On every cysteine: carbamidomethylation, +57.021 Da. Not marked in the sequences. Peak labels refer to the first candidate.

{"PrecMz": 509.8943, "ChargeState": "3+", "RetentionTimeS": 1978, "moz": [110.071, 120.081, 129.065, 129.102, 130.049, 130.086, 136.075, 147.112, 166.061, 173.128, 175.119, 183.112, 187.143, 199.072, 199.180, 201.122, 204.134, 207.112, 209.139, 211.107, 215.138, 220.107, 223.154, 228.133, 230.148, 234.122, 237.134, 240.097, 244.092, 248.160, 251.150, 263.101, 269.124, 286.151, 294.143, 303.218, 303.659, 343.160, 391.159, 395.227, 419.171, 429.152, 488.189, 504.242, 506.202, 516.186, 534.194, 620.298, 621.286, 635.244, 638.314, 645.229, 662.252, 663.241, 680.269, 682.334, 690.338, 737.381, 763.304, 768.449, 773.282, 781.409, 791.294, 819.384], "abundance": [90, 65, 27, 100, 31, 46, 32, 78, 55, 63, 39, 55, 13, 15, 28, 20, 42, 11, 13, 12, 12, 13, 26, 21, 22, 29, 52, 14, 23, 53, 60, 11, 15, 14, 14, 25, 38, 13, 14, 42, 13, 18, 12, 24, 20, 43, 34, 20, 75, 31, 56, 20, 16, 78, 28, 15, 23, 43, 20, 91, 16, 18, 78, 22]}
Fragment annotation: -
Peptide: not identified
Observed mass: 1526.661 Da

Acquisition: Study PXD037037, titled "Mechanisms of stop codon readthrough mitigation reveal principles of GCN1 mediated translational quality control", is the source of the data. Organisms in this study: Caenorhabditis elegans and Homo sapiens. Proteins were digested with trypsin. Peptides were fragmented with HCD and the spectra were recorded on Q Exactive HF.